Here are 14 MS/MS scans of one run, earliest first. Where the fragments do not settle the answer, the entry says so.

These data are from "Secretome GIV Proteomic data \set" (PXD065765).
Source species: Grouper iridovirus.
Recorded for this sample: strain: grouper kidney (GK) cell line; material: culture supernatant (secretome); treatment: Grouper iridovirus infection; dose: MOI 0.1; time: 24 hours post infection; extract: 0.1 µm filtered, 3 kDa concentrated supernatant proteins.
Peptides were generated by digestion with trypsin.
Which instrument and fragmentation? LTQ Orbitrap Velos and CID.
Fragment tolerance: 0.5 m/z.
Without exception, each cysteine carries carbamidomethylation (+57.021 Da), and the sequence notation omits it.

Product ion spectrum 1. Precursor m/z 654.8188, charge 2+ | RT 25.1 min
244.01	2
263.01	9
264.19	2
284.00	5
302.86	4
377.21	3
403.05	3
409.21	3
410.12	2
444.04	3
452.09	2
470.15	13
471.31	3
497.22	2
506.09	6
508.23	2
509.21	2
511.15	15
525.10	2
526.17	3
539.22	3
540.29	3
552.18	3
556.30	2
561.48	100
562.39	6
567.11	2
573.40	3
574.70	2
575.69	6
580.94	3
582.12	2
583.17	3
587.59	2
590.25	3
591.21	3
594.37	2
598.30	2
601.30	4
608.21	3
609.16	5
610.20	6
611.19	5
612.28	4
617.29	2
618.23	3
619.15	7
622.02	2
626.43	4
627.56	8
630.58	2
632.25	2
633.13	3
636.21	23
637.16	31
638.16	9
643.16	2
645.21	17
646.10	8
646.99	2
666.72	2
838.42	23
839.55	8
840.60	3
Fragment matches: y6 526.17, y10 838.42, y13(2+) 561.48, b5 470.15, y6-17 509.21, a6 539.22, prec-18(2+) 645.21, b5+i 471.31, y10+i 839.55
Best candidate: GEPGEPGSAGPAGPK via the M+1 peak 98%

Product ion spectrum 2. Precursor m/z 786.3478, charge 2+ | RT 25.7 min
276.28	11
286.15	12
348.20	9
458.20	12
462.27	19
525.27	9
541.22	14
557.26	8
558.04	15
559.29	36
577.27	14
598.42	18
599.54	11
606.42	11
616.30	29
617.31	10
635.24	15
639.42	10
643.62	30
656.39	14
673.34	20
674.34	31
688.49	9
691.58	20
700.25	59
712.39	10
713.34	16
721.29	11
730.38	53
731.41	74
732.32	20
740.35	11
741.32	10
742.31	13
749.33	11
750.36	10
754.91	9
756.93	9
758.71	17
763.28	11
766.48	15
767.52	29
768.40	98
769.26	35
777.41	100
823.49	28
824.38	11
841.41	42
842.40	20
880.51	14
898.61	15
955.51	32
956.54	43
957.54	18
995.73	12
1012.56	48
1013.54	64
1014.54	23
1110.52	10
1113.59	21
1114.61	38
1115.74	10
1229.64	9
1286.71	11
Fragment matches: y2 276.28, y4 462.27, y5 577.27, y6 674.34, y7 731.41, y9 956.54, y10 1013.54, y11 1114.61, y11(2+) 558.04, y12 1229.64, y13 1286.71, y14(2+) 700.25, b3 286.15, b5 458.20, b6 559.29, b7 616.30, b8 713.34, b9 841.41, b12 1110.52, y6-18 656.39, b6-18 541.22, b9-18 823.49, b10-18 880.51, prec-18(2+) 777.41, b7+i 617.31, y7+i 732.32, y9+i 957.54, y10+i 1014.54, y11+i 1115.74
Best candidate: GDIGDTGPQGPN(deam)GEEK 98%

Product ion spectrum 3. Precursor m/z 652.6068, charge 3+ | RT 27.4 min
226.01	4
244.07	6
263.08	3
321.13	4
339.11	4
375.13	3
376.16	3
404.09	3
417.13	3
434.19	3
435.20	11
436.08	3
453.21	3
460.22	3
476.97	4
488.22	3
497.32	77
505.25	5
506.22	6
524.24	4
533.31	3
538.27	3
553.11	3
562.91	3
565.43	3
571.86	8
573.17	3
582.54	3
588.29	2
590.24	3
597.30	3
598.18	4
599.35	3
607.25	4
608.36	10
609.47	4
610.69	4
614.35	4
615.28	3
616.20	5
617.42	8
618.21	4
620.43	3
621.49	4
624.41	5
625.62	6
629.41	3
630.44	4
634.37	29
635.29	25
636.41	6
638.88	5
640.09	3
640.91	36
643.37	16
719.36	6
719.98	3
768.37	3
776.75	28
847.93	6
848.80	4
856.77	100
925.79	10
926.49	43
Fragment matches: y12(2+) 776.75, b3 404.09, y14-18(3+) 608.36, a3 376.16, y13(2+) or b13(2+) 856.77
Best candidate: NECNENELDRYCNPK via the M+1 peak 55%; or NECNENELDRYCN(deam)PK 15%; or NECN(deam)ENELDRYCNPK 15%; or NECNEN(deam)ELDRYCNPK 10%
Either deamidation, or the instrument picked a heavier isotope.

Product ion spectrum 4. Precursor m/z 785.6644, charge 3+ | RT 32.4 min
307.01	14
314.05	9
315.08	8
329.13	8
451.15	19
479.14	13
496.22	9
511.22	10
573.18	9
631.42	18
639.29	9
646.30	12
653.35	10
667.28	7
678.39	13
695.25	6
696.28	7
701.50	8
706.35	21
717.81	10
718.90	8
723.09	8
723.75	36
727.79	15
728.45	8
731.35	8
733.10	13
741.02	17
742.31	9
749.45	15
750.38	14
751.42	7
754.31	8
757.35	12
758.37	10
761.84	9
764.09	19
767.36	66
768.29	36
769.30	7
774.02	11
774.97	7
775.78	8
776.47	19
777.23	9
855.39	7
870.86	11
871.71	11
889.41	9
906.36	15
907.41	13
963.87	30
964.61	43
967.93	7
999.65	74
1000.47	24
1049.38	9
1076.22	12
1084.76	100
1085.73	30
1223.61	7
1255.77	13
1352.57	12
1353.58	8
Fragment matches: y5 646.30, y7 889.41, y8 1049.38, y13(2+) 870.86, y15(2+) 963.87, y16(2+) 999.65, y18(2+) 1084.76, y18(3+) 723.75, b12(2+) 653.35, y14(2+) or a9 906.36
Best candidate: SVGLADACCKNECNENELDR via the M+1 peak 98%

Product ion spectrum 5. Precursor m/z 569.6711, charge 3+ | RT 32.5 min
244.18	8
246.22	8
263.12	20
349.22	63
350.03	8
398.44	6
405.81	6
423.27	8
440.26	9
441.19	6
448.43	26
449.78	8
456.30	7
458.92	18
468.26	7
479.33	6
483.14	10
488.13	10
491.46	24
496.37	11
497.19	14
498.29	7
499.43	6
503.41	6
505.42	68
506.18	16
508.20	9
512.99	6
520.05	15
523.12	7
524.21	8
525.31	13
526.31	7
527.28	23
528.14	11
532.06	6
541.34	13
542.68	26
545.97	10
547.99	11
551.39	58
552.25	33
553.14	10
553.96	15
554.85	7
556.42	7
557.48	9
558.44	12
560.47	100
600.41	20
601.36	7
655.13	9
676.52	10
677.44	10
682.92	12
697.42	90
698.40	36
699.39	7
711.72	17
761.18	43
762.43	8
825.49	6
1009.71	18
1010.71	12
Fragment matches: y5 503.41, y6 600.41, y7 697.42, y7(2+) 349.22, y8(2+) 405.81, y10 1009.71, y10(2+) 505.42, y15(2+) 761.18, y15(3+) 508.20, y16(2+) 825.49, b4 398.44, y11-18(2+) 560.47, b5-17 or y10-18(2+) 496.37, y6+i 601.36
Best candidate: GKVLN(deam)GQKALPPAPSTK 70%; or GKVLNGQKALPPAPSTK via the M+1 peak 20%; or none of these 10%
Either deamidation, or the instrument picked a heavier isotope.

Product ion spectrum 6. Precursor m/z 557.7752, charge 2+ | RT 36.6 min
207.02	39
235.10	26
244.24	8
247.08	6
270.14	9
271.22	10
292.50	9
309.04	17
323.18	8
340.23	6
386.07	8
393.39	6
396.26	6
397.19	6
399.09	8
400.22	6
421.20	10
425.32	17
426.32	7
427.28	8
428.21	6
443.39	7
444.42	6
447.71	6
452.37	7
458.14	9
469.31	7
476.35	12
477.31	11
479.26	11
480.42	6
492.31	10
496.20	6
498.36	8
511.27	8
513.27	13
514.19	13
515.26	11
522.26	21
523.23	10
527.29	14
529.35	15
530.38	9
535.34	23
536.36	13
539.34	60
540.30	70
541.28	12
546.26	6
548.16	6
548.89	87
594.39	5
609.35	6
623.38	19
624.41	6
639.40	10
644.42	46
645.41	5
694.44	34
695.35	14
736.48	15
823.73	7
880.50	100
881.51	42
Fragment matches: y2 235.10, y4 421.20, y5 492.31, b4 396.26, b6 623.38, b7 694.44, b9 880.50, prec-18(2+) 548.89, b6+i 624.41, b7+i 695.35, b9+i 881.51
Best candidate: AQPVQVAEGSE 95%

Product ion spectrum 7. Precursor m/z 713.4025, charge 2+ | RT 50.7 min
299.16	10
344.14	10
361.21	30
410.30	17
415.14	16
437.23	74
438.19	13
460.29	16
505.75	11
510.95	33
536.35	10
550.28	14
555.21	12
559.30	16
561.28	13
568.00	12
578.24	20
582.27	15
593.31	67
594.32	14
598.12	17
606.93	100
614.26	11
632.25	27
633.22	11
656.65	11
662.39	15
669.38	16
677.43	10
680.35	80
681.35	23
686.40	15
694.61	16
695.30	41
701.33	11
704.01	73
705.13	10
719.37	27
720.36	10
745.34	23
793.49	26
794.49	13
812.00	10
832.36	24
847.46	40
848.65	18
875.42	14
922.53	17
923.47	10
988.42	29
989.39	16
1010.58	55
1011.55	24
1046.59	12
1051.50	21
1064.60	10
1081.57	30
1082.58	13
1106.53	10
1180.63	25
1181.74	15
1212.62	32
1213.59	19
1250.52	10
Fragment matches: y3 361.21, y4 460.29, y5 561.28, y6 662.39, y7 719.37, y8 847.46, y9 1010.58, y9(2+) 505.75, y10 1081.57, y11 1212.62, y11(2+) 606.93, b3 344.14, b4 415.14, b5 578.24, b10 1064.60, b7-18 745.34, b10-18 1046.59, a5 550.28, prec-18(2+) 704.01, y7+i 720.36, y8+i 848.65, y9+i 1011.55, y10+i 1082.58, y11+i 1213.59
Best candidate: IVMAYQGTTVTIK via the M+1 peak 99%

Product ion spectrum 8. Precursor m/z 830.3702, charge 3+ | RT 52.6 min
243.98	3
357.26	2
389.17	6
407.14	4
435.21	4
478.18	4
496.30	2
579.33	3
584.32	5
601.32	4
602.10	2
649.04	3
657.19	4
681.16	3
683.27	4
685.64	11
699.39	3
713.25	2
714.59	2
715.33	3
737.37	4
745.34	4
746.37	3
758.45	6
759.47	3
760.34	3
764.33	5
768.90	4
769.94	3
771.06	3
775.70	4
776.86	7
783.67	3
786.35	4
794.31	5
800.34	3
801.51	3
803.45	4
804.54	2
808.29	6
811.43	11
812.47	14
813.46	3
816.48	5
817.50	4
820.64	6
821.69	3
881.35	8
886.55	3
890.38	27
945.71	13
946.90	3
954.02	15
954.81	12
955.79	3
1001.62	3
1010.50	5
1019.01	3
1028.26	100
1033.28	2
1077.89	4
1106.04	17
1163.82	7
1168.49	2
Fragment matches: y3 357.26, y7 758.45, y8 886.55, y11(2+) 601.32, y15(2+) 890.38, y17(2+) 1028.26, y17(3+) 685.64, y19(2+) 1106.04, b4 435.21, b17(2+) 1010.50, y16-18(2+) 945.71, a7 812.47, y7+i 759.47
Best candidate: YN(deam)GVFQ(deam)ECCQAEDKGACLLPK 45%; or YN(deam)GVFQECCQ(deam)AEDKGACLLPK 45%
The fragments leave the site open.

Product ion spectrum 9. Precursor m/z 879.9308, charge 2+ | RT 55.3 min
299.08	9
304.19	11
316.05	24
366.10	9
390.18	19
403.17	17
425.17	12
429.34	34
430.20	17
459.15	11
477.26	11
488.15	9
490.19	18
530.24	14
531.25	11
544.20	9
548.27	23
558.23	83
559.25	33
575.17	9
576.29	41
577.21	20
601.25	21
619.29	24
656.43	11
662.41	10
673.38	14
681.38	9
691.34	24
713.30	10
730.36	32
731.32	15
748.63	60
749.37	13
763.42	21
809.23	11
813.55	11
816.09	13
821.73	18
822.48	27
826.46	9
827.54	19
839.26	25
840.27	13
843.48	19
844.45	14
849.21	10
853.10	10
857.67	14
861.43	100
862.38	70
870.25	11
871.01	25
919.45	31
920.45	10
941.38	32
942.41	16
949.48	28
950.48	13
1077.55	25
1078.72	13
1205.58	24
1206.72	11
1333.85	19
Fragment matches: y6 662.41, y7 763.42, y8 949.48, y9 1077.55, y10 1205.58, y11 1333.85, y12(2+) 748.63, y13(2+) 822.48, b3 425.17, b5 681.38, b6 809.23, y5-17 544.20, y8+i 950.48, y9+i 1078.72, y10+i 1206.72
Best candidate: NFYQQQWTTELTAK via the M+1 peak 99%

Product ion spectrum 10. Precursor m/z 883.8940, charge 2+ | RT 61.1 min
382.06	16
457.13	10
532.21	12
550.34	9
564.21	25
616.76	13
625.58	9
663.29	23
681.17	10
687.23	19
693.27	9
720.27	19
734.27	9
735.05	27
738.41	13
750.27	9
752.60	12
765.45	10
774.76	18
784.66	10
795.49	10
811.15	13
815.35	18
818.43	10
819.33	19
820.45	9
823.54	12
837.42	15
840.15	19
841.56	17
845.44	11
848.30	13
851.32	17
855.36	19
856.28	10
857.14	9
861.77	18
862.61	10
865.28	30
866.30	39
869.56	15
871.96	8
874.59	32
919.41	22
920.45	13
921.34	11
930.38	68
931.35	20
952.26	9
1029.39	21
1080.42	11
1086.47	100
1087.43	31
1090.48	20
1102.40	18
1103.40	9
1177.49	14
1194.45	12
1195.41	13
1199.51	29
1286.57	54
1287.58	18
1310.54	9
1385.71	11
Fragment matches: y5 687.23, y6 815.35, y7 930.38, y8 1029.39, y9 1086.47, y10 1199.51, y11 1286.57, y12 1385.71, y12(2+) 693.27, b3 382.06, b6 681.17, b7 738.41, b8 837.42, b10 1080.42, b12 1310.54, b6-18 663.29, b7-18 720.27, b8-18 819.33, b11-18 1177.49, prec-18(2+) 874.59, b8-18+i 820.45, y7+i 931.35, y9+i 1087.43, y11+i 1287.58
Best candidate: SMYVSLGVDQN(deam)DYFK 95%

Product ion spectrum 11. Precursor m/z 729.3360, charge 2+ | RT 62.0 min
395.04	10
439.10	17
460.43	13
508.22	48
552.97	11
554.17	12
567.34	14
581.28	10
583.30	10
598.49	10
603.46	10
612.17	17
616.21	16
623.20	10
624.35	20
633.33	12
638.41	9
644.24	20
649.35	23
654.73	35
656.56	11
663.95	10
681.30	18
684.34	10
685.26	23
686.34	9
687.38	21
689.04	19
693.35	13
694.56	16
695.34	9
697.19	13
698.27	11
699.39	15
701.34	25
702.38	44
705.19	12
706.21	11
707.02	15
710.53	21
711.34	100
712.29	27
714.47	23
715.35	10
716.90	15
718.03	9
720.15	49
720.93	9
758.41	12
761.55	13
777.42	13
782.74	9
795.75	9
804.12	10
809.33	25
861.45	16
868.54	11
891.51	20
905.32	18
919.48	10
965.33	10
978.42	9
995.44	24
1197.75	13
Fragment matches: y5 649.35, y6 777.42, y7 905.32, b5 681.30, b6 809.33, b7 995.44, b7-17 978.42, prec-18(2+) 720.15
Best candidate: NFYQQQWTTEL 60%; or none of these 40%

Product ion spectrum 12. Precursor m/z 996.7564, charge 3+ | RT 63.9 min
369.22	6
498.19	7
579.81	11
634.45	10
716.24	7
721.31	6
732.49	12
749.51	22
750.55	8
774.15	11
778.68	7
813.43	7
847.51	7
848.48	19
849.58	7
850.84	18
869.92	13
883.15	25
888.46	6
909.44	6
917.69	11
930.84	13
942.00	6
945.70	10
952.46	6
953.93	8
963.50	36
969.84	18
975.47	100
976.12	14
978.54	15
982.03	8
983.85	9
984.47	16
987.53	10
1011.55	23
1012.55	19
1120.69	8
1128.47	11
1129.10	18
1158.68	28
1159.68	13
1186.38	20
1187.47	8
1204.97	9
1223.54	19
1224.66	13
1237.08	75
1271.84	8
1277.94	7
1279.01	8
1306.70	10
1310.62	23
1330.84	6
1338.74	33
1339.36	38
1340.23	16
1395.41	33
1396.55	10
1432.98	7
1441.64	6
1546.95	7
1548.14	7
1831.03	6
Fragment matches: y5 634.45, y6 749.51, y7 848.48, y8 1011.55, y9 1158.68, y9(2+) 579.81, y10 1271.84, y11(2+) 716.24, y12(2+) 774.15, y13(2+) 847.51, y14(2+) 883.15, y16(2+) 983.85, y18(2+) 1128.47, y19(2+) 1186.38, y22(2+) 1338.74, y23(2+) 1395.41, b4 369.22, b7 732.49, b11 1223.54, b13 1441.64, b13(2+) 721.31, y6+i 750.55, y7+i 849.58, y8+i 1012.55, y9+i 1159.68, b11+i 1224.66
Best candidate: TPLGFTDCESDAM(ox)DCLFYVDETEKK via the M+1 peak 99%

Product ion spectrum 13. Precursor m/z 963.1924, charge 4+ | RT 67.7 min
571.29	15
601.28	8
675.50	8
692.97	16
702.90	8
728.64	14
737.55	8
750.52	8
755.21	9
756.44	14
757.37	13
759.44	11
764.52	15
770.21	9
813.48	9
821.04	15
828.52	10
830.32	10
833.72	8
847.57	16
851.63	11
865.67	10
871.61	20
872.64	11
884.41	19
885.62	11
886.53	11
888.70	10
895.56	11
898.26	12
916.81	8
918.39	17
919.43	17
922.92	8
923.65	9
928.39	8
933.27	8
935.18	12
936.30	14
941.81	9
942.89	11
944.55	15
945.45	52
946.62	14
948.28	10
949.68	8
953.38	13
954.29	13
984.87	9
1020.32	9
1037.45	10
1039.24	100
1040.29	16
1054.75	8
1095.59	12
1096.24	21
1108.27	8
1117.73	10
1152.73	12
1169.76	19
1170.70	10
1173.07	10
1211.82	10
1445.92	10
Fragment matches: y18(2+) 1039.24, y19(2+) 1095.59, b9 1054.75, b9-17 1037.45
Best candidate: TTYVQSDCVFN(deam)ETLLPNNYNSYSAAEHLNPETR via the M+1 peak 15%; or TTYVQSDCVFNETLLPN(deam)NYNSYSAAEHLNPETR via the M+1 peak 15%; or TTYVQSDCVFNETLLPNNYNSYSAAEHLNPETR via the M+2 peak 10%; or none of these 60%
Either deamidation, or the instrument picked a heavier isotope.

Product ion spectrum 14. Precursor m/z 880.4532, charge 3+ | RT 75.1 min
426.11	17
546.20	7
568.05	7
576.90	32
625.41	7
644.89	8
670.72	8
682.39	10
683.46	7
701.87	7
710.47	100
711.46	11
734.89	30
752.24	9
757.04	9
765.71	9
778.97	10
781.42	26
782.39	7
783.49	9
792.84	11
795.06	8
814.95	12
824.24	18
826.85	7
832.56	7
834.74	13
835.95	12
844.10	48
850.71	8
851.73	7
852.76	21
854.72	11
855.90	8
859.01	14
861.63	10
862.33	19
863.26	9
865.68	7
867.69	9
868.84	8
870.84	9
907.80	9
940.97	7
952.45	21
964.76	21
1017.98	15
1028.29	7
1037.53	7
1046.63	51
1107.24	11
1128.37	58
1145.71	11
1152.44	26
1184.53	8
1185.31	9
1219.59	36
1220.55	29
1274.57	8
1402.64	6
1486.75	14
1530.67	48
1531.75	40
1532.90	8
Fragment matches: y4 426.11, y12 1152.44, y12(2+) 576.90, y15(2+) 710.47, y18(2+) 844.10, y20(2+) 907.80, y21(2+) 964.76, b9 824.24, b11 952.45, b14 1219.59, b17 1486.75, b18(2+) 792.84, b25(2+) 1107.24, b27(2+) 1184.53, y11-18 1037.53, y15-17 1402.64, b17-18(2+) 734.89, b18-18(2+) 783.49, b14+i 1220.55
Best candidate: GEPGEAGIIGAPGIPGLPGTDGEGLPGPR via the M+1 peak 90%